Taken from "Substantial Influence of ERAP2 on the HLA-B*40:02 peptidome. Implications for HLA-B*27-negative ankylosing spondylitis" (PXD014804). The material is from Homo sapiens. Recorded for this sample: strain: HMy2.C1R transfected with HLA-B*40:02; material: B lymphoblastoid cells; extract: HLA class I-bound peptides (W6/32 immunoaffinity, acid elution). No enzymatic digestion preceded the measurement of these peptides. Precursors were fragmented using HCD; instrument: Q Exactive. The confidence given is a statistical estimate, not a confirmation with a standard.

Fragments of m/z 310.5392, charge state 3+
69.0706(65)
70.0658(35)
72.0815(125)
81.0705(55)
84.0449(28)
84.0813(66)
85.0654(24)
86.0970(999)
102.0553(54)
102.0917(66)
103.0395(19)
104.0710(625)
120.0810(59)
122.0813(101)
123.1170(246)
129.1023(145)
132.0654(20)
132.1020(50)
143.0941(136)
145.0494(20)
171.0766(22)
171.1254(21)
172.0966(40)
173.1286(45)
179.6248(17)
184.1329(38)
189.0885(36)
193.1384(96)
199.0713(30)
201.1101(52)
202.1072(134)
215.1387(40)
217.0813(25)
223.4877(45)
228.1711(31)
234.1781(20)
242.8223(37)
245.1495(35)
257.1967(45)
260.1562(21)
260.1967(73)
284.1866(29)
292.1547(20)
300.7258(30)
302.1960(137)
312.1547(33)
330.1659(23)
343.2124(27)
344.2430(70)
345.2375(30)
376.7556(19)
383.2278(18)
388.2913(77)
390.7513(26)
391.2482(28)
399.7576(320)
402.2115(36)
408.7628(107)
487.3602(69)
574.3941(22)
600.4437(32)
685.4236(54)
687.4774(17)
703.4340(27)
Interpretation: IESLVKKL, probability 98%
Monoisotopic mass: 928.5957 Da | Explained intensity: 48% | Protein match: Mothers against decapentaplegic homolog 4 (SMAD4, Q13485) | Position in protein: 40-47 | Measured neutral mass: 928.596 Da | Stretches of unproven order: none
Fragment assignments:
| m/z | ion |
|---|---|
| 132.10 | y1 |
| 260.20 | y2 |
| 388.29 | y3 |
| 487.36 | y4 |
| 600.44 | y5 |
| 300.73 | y5(2+) |
| 687.48 | y6 |
| 344.24 | y6(2+) |
| 408.76 | y7(2+) |
| 330.17 | b3 |
| 399.76 | b7(2+) |
| 312.15 | b3-H2O |
| 390.75 | b7-H2O(2+) |
| 391.25 | b7-NH3(2+) |
| 215.14 | a2 |
| 189.09 | int. ES-CO |
| 199.07 | int. ES-H2O |
| 217.08 | int. ES |
| 228.17 | int. VK |
| 257.20 | int. KK |
| 72.08 | V immonium |
| 84.04 | E-H2O immonium |
| 84.08 | K-NH3 immonium |
| 86.10 | L/I immonium |
| 102.06 | E immonium |